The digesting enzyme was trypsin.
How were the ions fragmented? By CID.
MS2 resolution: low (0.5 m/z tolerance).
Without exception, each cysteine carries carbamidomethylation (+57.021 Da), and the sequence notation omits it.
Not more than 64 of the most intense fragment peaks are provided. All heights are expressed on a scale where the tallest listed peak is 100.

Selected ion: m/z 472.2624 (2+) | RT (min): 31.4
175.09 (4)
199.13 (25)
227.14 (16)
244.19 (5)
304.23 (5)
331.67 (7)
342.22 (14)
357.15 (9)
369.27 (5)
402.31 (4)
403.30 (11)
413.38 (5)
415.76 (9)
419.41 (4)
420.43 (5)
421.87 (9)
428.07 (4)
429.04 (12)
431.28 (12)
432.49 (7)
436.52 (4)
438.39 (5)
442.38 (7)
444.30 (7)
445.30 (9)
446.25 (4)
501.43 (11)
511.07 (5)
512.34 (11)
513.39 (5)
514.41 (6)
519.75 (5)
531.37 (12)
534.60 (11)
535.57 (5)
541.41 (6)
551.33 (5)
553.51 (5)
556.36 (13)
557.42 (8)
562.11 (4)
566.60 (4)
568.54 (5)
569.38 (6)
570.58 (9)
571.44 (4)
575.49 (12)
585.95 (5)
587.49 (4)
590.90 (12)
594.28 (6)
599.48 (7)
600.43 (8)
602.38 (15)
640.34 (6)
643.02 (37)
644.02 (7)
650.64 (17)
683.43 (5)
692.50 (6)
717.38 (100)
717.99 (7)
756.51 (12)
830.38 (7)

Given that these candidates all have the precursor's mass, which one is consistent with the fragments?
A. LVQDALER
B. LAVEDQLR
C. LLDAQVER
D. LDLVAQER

Option C. Matched b and y ions: 6 for A, 5 for B, 13 for C and 9 for D.

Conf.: 99%
Annotation: 175.09 y1; 199.13 a2; 227.14 b2; 304.23 y2; 342.22 b3; 403.30 y3; 413.38 b4; 415.76 y7++; 531.37 y4; 541.41 b5; 602.38 y5; 640.34 b6; 717.38 y6; 830.38 y7